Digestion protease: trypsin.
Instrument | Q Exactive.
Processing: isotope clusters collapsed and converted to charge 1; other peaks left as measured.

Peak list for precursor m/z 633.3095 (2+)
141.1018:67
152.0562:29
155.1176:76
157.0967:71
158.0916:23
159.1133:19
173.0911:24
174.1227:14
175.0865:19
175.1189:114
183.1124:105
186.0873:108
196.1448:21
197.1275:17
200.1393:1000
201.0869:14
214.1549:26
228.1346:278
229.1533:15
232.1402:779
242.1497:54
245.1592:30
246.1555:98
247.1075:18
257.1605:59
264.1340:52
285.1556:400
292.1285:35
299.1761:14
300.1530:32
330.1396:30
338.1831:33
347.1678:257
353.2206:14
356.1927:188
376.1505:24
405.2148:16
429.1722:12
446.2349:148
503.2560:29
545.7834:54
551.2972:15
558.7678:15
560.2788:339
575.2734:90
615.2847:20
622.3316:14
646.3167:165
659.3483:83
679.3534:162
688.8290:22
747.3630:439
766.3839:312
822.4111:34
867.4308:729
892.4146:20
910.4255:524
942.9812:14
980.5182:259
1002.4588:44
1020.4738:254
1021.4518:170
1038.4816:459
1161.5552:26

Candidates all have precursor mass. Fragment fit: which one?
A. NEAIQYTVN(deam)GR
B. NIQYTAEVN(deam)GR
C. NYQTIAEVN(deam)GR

Best fit: B
How many b and y ions match? 4 for A, 11 for B and 6 for C.

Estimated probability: 0.99
Labelled peaks:
- a2, 200.1393
- y2, 232.1402
- y8, 910.4255
- y9, 1038.4816
- y7, 747.3630
- b2, 228.1346
- y3, 347.1678
- y9-H2O, 1020.4738
- b3, 356.1927
- y9-NH3, 1021.4518
- y6, 646.3167
- y4, 446.2349
- y1, 175.1189
- y5, 575.2734
- int(IQ), 242.1497
- int(QY-CO), 264.1340
- int(QY), 292.1285
- b3-H2O, 338.1831
- int(AEV), 300.1530
- y3-NH3, 330.1396
- int(IQ-CO), 214.1549
- int(TA), 173.0911
- y1-NH3, 158.0916
- y8-H2O, 892.4146
- int(IQY), 405.2148
- int(AE), 201.0869